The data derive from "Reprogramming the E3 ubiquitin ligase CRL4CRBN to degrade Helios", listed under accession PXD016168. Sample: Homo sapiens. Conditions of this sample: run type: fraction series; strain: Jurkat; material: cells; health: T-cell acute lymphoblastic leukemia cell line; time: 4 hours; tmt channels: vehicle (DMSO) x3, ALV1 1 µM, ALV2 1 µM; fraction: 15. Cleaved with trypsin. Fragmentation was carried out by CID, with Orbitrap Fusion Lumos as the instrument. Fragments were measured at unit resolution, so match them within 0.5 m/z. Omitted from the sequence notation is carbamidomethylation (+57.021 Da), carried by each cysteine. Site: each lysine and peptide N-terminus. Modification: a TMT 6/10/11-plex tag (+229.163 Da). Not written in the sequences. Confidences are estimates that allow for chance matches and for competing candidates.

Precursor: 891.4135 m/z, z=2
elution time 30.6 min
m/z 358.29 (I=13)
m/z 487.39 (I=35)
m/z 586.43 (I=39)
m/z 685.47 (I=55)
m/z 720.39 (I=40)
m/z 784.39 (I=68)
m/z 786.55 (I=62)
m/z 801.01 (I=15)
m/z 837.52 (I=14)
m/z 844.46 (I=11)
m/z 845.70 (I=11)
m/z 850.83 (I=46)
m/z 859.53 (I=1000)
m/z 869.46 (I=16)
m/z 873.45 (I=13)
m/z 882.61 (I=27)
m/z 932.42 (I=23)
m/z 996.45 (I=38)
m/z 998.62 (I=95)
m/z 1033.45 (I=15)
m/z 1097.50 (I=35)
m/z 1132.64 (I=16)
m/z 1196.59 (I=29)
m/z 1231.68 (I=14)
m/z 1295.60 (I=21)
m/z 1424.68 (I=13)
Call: QEVVTPDNMCM[+15.9949]GR
ID confidence: low
Other possibilities: QEVVTPDNM[+15.9949]CMGR, low
From protein: Protein C-ets-1 (ETS1, P14921) | Taxon: Homo sapiens | Precursor neutral mass: 1780.812 Da
Assignments (top candidate): 358.29: b1, 487.39: b2, 586.43: b3, 685.47: b4, 784.39: y6, 786.55: b5, 882.61: prec-18^2, 996.45: y8, 998.62: b7, 1097.50: y9, 1196.59: y10, 1295.60: y11, 1424.68: y12